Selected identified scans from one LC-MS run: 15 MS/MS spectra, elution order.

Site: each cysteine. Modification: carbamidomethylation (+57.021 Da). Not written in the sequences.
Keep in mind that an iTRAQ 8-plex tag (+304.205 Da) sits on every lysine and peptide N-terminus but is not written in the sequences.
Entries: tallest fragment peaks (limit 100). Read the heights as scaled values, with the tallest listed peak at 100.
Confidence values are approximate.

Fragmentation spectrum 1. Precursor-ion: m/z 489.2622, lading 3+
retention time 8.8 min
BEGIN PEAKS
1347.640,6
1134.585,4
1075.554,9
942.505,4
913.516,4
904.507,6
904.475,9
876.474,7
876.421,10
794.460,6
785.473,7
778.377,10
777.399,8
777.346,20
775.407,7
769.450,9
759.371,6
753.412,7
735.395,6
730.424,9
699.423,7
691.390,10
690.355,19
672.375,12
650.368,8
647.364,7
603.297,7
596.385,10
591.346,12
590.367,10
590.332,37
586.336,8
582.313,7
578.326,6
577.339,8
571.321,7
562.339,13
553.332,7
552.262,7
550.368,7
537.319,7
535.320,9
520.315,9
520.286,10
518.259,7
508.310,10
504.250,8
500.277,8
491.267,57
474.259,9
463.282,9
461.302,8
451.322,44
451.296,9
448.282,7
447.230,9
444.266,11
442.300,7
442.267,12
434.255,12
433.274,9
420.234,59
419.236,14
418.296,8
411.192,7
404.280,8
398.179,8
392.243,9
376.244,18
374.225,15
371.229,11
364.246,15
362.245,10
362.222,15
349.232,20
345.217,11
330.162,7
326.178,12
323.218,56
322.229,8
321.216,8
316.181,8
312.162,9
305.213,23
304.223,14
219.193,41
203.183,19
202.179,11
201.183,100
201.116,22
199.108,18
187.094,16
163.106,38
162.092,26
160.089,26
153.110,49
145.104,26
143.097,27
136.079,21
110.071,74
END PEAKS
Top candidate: DAVVSSEEVAR [0.99]
Precursor mass error: -5.4 ppm
Bonds covered: 7 of 10
Observed mass: 1464.765 Da
Interpreted peaks:
y3	345.217
a1	392.243
b1	420.234
a2	463.282
y4	474.259
b2	491.267
a3	562.339
b3	590.332
b3 M+1	591.346
y5	603.297
y7	777.346
y8	876.421

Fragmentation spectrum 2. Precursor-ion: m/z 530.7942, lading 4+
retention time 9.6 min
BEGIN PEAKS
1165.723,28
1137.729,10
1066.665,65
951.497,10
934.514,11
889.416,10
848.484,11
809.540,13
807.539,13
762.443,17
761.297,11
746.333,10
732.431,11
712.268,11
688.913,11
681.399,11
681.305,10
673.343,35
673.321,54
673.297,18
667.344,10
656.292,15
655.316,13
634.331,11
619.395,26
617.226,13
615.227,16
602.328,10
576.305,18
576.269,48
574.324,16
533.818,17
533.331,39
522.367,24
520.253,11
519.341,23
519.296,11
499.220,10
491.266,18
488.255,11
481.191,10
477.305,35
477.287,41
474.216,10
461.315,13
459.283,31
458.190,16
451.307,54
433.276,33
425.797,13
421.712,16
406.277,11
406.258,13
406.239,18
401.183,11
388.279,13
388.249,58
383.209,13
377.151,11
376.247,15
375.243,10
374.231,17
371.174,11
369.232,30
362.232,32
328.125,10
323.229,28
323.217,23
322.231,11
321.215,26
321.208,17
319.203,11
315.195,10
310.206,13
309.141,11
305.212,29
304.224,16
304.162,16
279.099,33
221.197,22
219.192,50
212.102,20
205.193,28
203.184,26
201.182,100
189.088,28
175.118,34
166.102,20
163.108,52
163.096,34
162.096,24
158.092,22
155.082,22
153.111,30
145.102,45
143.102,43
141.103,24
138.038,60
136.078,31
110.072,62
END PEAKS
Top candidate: KLTDVPNAPGNETR [0.90]
Precursor mass error: -17.4 ppm
Bonds covered: 7 of 13
Observed mass: 2119.148 Da
Interpreted peaks:
y1-NH3	158.092
y1	175.118
tag ion	305.212
b2(2+)	425.797
y5	576.269
y6-H2O	655.316
y6-NH3	656.292
y6	673.321
b7(2+)	688.913
b4	1066.665
a5	1137.729
b5	1165.723

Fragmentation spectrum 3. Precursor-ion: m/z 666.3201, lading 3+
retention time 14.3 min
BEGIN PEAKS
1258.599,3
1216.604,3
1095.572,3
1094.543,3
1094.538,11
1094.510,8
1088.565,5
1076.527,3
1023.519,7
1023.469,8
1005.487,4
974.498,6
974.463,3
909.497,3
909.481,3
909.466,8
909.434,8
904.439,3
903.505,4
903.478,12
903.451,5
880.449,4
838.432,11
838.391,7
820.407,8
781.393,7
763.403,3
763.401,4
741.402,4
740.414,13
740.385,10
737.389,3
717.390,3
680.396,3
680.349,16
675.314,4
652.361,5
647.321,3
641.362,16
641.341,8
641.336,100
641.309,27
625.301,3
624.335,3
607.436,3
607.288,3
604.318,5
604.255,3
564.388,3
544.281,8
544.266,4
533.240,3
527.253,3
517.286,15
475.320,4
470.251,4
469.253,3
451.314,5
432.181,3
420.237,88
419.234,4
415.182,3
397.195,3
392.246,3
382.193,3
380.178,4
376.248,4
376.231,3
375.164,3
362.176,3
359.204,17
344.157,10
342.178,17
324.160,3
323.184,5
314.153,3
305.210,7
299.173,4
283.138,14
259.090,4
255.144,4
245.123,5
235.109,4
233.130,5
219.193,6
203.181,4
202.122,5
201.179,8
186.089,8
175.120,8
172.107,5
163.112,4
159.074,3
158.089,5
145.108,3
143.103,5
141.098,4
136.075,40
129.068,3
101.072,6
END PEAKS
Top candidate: DPYTGANAYVPGQPSR [0.99]
Precursor mass error: -28.6 ppm
Bonds covered: 13 of 15
Observed mass: 1995.938 Da
Interpreted peaks:
Imm-Q	101.072
GA internal	129.068
Imm-Y	136.075
y1-NH3	158.089
TG internal	159.074
y1	175.120
AN internal	186.089
AY internal	235.109
y2-NH3	245.123
PGQ internal	283.138
tag ion	305.210
y3-NH3	342.178
TGAN internal	344.157
y3	359.204
PYT internal	362.176
a1	392.246
b1	420.237
y4-H2O	469.253
y4-NH3	470.251
b2	517.286
y5-NH3	527.253
y5	544.281
y6-NH3	624.335
y6	641.336
a3	652.361
b3	680.349
y7	740.414
b4-H2O	763.401
b4	781.393
b5-H2O	820.407
b5	838.432
y8	903.478
b6	909.466
y9	974.498
b7-H2O	1005.487
b7	1023.519
b8-H2O	1076.527
y10	1088.565
b8	1094.543
y12	1216.604

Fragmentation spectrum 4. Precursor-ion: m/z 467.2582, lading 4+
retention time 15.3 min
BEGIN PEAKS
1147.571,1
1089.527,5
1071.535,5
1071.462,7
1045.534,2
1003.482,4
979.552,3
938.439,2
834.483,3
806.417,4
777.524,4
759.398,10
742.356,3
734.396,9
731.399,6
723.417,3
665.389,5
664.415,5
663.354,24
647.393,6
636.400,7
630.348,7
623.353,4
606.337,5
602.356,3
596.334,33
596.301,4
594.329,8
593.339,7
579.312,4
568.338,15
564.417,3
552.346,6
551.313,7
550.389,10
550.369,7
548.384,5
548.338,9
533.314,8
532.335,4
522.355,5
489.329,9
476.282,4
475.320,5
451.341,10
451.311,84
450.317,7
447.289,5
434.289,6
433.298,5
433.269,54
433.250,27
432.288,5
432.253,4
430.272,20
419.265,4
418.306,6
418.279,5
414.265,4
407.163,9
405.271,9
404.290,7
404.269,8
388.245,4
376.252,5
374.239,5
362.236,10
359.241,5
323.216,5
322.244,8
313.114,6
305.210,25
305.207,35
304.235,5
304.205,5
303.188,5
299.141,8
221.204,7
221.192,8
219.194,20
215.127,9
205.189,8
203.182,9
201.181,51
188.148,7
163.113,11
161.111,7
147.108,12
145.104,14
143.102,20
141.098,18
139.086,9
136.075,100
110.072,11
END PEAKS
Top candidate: QYYQDSLNVK [0.99]
Precursor mass error: -5.7 ppm
Bonds covered: 8 of 9
Observed mass: 1865.004 Da
Interpreted peaks:
Imm-Y	136.075
tag ion	305.210
a1	405.271
b1	433.269
y1-NH3	434.289
y1	451.311
y2	550.389
a2	568.338
b2-NH3	579.312
b2	596.334
y3-NH3	647.393
y3	664.415
a3	731.399
b3-NH3	742.356
b3	759.398
y4	777.524
y6	979.552
b6-H2O	1071.535
b6	1089.527

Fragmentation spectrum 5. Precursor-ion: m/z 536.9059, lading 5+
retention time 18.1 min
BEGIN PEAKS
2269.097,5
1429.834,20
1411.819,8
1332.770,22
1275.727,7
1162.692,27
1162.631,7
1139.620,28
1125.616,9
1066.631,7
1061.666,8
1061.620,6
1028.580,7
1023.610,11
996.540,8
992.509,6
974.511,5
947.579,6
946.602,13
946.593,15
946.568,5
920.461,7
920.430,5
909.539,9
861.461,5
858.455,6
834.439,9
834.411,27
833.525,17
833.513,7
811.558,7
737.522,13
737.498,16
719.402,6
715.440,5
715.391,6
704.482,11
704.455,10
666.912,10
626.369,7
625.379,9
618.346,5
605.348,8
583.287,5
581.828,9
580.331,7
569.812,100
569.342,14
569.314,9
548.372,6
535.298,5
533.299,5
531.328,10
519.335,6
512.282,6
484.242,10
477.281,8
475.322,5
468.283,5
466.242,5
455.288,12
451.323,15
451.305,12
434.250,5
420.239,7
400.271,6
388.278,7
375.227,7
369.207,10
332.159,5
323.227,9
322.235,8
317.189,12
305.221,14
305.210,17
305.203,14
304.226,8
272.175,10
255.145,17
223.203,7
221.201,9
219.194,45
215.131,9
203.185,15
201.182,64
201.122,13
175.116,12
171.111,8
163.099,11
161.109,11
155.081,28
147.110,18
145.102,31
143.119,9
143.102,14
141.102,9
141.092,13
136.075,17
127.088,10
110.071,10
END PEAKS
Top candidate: KGDNDLPGLTDIEKPR [0.99]
Precursor mass error: -14.6 ppm
Bonds covered: 14 of 15
Observed mass: 2679.493 Da
Interpreted peaks:
y1	175.116
y2-NH3	255.145
y2	272.175
tag ion	305.210
b3(2+)	455.288
y10(3+)	477.281
PGLTD internal	484.242
y6(2+)	531.328
precursor-H2O(5+)	533.299
b5(2+)	569.812
y7(2+)	581.828
b6(2+)	626.369
y9(2+)	666.912
y3	704.482
y10(2+)	715.440
b1	737.522
y4	833.513
b3	909.539
y5	946.602
b4	1023.610
y6	1061.620
y7	1162.692
y8	1275.727
y9	1332.770
y10-H2O	1411.819
y10	1429.834

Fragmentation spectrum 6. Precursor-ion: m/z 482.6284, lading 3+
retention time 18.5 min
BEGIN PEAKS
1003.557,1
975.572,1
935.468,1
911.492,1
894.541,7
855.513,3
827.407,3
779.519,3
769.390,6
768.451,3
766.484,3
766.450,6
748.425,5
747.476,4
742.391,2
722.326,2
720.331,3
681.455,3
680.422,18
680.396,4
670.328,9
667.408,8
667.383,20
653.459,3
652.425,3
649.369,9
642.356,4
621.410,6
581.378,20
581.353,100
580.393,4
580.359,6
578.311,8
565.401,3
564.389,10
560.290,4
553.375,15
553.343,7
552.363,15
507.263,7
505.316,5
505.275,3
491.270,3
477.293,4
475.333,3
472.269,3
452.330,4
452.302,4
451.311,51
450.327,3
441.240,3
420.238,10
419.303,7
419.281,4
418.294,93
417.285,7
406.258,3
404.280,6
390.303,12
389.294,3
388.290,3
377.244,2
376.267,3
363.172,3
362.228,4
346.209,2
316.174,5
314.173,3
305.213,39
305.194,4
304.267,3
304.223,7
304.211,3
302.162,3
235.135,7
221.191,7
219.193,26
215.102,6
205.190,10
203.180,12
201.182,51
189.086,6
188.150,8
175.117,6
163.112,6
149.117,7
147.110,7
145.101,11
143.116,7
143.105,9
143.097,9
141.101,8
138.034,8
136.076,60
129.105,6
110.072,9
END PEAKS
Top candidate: IYVVDTK [0.99]
Precursor mass error: -8.1 ppm
Bonds covered: 6 of 6
Observed mass: 1444.863 Da
Interpreted peaks:
Imm-Y	136.076
VD internal	215.102
tag ion	305.213
VVD internal	314.173
a1	390.303
b1	418.294
b1 M+1	419.303
y1	451.311
y2	552.363
a2	553.375
b2	581.353
y3-H2O	649.369
a3	652.425
y3	667.383
b3	680.422
y4-H2O	748.425
y4	766.450
b5	894.541

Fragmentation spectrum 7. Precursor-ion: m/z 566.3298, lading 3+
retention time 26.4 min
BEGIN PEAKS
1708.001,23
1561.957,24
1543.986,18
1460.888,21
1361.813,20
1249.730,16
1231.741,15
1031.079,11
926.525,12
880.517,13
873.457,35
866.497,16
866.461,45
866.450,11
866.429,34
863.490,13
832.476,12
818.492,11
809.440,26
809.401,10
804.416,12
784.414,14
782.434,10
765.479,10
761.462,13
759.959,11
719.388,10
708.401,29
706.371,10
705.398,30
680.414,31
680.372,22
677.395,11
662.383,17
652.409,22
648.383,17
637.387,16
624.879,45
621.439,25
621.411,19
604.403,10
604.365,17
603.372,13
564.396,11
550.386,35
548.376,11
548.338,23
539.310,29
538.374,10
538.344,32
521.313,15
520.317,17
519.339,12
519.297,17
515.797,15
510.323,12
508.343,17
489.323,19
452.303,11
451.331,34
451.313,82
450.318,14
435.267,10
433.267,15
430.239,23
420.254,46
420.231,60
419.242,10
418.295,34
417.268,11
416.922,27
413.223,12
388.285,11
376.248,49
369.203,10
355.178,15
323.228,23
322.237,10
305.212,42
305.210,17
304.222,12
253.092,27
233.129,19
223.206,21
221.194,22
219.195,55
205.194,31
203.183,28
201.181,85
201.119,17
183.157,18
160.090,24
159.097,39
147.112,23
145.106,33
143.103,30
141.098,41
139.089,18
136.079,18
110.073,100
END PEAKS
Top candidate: DFIEGPIAVK [0.99]
Precursor mass error: -20.3 ppm
Bonds covered: 7 of 9
Observed mass: 1695.968 Da
Interpreted peaks:
tag ion	305.210
b1	420.231
y1	451.313
a2	539.310
y2	550.386
y3-NH3	604.403
y3	621.411
a3	652.409
b3-H2O	662.383
b3	680.372
b4	809.440
b5	866.461

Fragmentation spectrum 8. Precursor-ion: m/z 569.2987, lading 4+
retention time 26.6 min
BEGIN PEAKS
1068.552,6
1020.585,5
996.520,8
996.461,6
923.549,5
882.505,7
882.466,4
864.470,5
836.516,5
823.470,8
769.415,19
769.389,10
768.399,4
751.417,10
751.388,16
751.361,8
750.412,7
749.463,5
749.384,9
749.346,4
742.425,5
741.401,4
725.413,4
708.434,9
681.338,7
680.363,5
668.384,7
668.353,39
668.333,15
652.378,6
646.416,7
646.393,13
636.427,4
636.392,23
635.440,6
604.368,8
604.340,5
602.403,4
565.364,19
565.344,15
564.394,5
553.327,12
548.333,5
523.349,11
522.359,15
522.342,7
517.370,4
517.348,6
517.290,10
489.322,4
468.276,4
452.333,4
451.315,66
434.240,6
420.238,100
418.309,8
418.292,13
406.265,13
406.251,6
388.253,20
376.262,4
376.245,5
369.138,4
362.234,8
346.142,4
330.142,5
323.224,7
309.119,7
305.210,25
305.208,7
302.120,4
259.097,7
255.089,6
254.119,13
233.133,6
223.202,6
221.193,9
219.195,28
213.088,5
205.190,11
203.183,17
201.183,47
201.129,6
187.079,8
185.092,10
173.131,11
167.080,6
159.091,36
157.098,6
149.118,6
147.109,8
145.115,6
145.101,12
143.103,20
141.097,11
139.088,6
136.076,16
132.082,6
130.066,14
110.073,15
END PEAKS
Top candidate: TFDTLEGADPSSLANK [0.99]
Precursor mass error: -15.1 ppm
Bonds covered: 13 of 15
Observed mass: 2273.166 Da
Interpreted peaks:
tag ion	305.210
b1	406.265
y1	451.315
y2-NH3	548.333
b2	553.327
y2	565.364
y3	636.392
b3	668.353
a4	741.401
y4	749.463
b4-H2O	751.388
b4	769.415
y5	836.516
b5-H2O	864.470
b5	882.505
y6	923.549
y7	1020.585
b7	1068.552

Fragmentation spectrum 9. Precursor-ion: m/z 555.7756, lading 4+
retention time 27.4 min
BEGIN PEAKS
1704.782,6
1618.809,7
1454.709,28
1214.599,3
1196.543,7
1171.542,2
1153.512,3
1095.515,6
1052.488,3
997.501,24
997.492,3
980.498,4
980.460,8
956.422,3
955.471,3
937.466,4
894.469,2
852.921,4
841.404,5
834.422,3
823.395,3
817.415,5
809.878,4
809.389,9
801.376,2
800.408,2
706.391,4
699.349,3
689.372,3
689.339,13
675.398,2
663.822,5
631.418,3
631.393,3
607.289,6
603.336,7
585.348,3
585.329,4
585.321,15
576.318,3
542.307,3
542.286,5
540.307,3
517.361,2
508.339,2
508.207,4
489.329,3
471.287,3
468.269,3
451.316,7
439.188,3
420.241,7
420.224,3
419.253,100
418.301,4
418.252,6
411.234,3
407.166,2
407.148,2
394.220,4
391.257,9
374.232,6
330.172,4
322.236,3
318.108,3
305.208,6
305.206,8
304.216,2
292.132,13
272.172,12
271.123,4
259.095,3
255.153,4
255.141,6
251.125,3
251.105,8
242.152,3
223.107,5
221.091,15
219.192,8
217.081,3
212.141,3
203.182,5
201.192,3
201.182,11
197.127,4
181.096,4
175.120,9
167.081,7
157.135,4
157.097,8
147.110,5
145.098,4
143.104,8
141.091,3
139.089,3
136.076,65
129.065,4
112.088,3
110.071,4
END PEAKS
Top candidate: NPSYGALTDYQFMRPR [0.99]
Precursor mass error: -16.5 ppm
Bonds covered: 12 of 15
Observed mass: 2219.073 Da
Interpreted peaks:
Imm-R-NH3	112.088
GA internal	129.065
Imm-Y	136.076
y1	175.120
TD internal	217.081
YG internal	221.091
SY-CO internal	223.107
GAL internal	242.152
SY internal	251.105
y2-NH3	255.141
y2	272.172
YQ internal	292.132
tag ion	305.208
a1	391.257
DYQ internal	407.148
QFM internal	407.166
y3-NH3	411.234
b1	419.253
YQF internal	439.188
TDYQ internal	508.207
y4-NH3	542.286
b3-H2O	585.329
b3	603.336
y9(2+)	607.289
y10(2+)	663.822
y5-NH3	689.339
y11(2+)	699.349
y5	706.391
y13-H2O(2+)	800.408
y13(2+)	809.389
y13(2+) M+1	809.878
y6-NH3	817.415
b5	823.395
y6	834.422
y14(2+)	852.921
b6	894.469
y7-NH3	980.460
y7	997.501
y8-NH3	1095.515
y9-NH3	1196.543
y12	1454.709
y14	1704.782

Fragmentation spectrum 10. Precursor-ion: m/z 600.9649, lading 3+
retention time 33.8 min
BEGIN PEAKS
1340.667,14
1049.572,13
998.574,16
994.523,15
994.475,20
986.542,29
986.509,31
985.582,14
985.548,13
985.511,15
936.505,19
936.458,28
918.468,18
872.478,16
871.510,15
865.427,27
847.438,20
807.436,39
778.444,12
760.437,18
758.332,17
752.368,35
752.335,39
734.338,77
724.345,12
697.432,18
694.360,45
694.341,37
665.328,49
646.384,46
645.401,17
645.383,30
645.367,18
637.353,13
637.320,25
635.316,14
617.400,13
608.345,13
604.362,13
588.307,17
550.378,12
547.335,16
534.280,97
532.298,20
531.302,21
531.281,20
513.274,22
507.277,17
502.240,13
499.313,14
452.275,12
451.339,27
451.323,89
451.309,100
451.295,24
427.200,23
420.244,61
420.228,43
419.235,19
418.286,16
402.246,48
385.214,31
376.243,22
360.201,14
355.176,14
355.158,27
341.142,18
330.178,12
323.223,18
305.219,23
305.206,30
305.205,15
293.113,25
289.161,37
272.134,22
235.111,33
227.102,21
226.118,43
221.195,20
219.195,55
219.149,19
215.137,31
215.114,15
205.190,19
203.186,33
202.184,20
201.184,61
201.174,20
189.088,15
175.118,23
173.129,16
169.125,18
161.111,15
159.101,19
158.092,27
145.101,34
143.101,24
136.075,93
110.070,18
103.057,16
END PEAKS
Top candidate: DNMSLELYELGGR [0.99]
Precursor mass error: -16.7 ppm
Bonds covered: 11 of 12
Observed mass: 1799.873 Da
Interpreted peaks:
Imm-Y	136.075
y1-NH3	158.092
y1	175.118
y2-NH3	215.114
y3-NH3	272.134
y3	289.161
y4-NH3	385.214
y4	402.246
b1	420.244
y5-H2O	513.274
y5	531.281
b2	534.280
a3	637.320
b3	665.328
y6	694.360
b4-H2O	734.338
b4	752.368
y7	807.436
b5-H2O	847.438
b5	865.427
y8-H2O	918.468
y8	936.458
b6	994.475
y9	1049.572

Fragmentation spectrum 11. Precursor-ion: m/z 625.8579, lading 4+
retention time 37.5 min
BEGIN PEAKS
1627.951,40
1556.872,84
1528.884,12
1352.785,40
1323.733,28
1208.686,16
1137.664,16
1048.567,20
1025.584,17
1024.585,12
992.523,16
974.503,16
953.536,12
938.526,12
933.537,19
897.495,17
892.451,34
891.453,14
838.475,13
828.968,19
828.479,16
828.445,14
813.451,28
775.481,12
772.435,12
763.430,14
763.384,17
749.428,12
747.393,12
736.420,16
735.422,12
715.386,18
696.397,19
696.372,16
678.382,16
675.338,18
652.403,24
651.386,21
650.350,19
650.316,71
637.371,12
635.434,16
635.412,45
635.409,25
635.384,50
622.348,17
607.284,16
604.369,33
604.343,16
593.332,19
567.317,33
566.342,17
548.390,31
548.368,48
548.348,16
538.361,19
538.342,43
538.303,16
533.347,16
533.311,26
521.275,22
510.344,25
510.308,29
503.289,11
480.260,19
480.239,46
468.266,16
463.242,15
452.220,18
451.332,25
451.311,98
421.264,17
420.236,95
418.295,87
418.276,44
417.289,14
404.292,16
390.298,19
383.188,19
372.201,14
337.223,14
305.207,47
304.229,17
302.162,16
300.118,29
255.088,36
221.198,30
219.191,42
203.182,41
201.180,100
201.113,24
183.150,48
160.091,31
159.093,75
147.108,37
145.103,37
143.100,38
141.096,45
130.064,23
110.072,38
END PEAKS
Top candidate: DLAPALRPVDFGVPIPSK [0.99]
Precursor mass error: -25.9 ppm
Bonds covered: 10 of 17
Observed mass: 2499.402 Da
Interpreted peaks:
tag ion	305.207
b1	420.236
y1	451.311
b2	533.311
y2	538.342
y8-NH3(2+)	566.342
b3	604.369
y3	635.409
b5	772.435
b13(2+)	828.479
b13(2+) M+1	828.968
b15(2+)	933.537
b7-NH3	1024.585
b17(2+)	1025.584
b10	1352.785
a12	1528.884
b12	1556.872

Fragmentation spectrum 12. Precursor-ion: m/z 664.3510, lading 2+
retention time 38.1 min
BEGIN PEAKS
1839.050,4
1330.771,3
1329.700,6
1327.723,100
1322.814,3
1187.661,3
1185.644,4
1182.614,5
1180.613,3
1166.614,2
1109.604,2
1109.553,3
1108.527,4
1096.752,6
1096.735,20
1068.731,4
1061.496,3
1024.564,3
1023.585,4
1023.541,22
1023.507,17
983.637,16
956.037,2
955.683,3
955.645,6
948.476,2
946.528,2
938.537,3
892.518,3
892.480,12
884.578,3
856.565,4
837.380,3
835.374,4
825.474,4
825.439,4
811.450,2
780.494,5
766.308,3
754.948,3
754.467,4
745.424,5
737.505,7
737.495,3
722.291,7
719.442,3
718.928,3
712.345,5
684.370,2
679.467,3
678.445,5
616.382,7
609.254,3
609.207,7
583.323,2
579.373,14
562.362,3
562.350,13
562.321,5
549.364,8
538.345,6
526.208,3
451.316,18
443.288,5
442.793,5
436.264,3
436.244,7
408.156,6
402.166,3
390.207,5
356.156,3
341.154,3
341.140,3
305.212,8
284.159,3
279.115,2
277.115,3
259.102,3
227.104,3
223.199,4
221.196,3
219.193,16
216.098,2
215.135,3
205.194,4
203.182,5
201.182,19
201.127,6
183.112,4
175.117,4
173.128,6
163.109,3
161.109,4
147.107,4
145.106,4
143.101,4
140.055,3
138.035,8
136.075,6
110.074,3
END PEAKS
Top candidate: MFELIQSR [0.90]
Precursor mass error: -30.0 ppm
Bonds covered: 6 of 7
Observed mass: 1326.687 Da
Interpreted peaks:
y1	175.117
tag ion	305.212
y3	390.207
b1	436.244
b2	583.323
y5	616.382
a3	684.370
b3	712.345
y6	745.424
b4	825.439
y7	892.480
b5	938.537
precursor	1327.723

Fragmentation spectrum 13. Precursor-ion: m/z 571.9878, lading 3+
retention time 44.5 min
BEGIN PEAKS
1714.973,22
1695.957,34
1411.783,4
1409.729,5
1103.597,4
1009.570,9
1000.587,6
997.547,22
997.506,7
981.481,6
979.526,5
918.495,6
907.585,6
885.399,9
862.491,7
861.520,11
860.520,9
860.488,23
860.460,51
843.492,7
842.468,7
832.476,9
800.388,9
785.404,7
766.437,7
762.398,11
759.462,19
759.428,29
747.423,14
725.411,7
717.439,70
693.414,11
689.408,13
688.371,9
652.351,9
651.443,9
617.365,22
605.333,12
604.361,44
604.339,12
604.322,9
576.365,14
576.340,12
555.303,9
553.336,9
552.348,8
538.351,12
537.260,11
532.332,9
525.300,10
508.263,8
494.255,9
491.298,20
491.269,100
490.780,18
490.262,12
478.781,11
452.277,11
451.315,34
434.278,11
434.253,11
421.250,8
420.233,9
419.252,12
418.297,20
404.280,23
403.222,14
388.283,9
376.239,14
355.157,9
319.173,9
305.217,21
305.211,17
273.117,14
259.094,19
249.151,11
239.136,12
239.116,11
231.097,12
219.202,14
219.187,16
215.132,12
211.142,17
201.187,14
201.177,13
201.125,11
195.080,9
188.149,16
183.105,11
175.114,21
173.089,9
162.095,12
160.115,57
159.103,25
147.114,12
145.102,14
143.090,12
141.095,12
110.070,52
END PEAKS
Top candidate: ADLIHTAATILDR [0.99]
Precursor mass error: -18.2 ppm
Bonds covered: 10 of 12
Observed mass: 1712.942 Da
Interpreted peaks:
Imm-H	110.070
y1	175.114
y2-NH3	273.117
tag ion	305.211
b1	376.239
y3	403.222
y9-H2O(2+)	490.262
y9-NH3(2+)	490.780
b2	491.269
a3	576.365
b3	604.361
y5	617.365
y6	688.371
b4	717.439
y7	759.428
y8-H2O	842.468
y8	860.488
y9-H2O	979.526
y9	997.547

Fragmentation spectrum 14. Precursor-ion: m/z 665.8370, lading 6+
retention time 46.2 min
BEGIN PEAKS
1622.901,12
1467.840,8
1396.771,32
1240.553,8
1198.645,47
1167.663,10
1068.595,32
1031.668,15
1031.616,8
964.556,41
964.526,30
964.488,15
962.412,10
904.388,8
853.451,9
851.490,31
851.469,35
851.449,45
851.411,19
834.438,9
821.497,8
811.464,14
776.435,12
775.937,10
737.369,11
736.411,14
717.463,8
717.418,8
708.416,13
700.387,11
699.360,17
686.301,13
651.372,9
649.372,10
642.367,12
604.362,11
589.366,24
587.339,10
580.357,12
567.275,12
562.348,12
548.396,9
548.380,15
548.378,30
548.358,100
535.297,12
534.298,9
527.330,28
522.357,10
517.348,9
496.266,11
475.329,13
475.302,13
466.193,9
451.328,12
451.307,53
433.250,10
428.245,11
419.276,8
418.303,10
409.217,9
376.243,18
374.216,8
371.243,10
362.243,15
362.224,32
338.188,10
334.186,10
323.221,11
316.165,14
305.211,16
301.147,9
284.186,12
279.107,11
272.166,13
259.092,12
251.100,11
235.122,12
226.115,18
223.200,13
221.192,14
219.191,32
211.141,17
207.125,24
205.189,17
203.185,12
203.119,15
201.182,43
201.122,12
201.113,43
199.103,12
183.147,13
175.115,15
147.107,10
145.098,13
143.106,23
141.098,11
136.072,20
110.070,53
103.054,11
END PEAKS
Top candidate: GINFDLPHVVATAPQYDGITHVGGDMFVSVPK [0.90]
Precursor mass error: -29.7 ppm
Bonds covered: 13 of 31
Observed mass: 3988.978 Da
Interpreted peaks:
Imm-H	110.070
VAT internal	272.166
tag ion	305.211
PHV internal	334.186
THV internal	338.188
b1	362.243
GITH internal	409.217
FVSV internal	433.250
y1	451.328
b2	475.329
y2	548.378
b3	589.366
y9(2+)	642.367
b9(2+)	649.372
y4-NH3	717.463
b4	736.411
b12-H2O(2+)	775.937
b12-NH3(2+)	776.435
b13-H2O(2+)	811.464
b5-NH3	834.438
b5	851.449
b6	964.526
b8	1198.645
b10	1396.771
b11	1467.840
b13-NH3	1622.901

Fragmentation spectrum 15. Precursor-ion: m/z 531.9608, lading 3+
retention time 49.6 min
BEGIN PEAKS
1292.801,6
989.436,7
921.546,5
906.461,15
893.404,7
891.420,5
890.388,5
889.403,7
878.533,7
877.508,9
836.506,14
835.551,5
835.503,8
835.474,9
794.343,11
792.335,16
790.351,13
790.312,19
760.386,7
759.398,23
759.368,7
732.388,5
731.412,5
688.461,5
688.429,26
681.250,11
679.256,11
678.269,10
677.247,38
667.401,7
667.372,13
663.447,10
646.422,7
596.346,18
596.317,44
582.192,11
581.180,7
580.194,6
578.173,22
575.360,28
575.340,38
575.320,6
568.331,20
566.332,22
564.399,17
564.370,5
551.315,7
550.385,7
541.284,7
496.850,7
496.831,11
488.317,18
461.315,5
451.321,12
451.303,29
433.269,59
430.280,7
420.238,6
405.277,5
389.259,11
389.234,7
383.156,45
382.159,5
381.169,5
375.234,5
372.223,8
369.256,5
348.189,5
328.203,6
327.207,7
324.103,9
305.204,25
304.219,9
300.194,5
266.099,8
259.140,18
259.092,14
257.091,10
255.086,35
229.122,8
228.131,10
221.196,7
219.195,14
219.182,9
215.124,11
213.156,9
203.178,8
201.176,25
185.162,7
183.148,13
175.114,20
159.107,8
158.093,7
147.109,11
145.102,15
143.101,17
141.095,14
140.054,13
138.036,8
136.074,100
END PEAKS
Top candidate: QYYFLSVLTR [0.99]
Precursor mass error: -16.5 ppm
Bonds covered: 8 of 9
Observed mass: 1592.861 Da
Interpreted peaks:
Imm-Y	136.074
y1-NH3	158.093
y1	175.114
y2-NH3	259.140
LSV internal	300.194
FLS internal	348.189
y3-NH3	372.223
y3	389.259
a1	405.277
b1	433.269
y4	488.317
a2	568.331
y5	575.360
b2	596.346
y6	688.429
a3	731.412
b3	759.398
y7	835.503
b4	906.461

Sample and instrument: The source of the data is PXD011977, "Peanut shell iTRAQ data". This one is from Arachis hypogaea. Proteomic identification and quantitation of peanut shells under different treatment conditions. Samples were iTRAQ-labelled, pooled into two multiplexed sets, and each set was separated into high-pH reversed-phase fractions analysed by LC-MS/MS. Sample conditions: run type: fraction series; material: shell; extract: high-pH reversed-phase peptide fraction; itraq channels: mixed treatment conditions. The protein sample was treated with trypsin for digestion. The peptides were measured on TripleTOF 5600.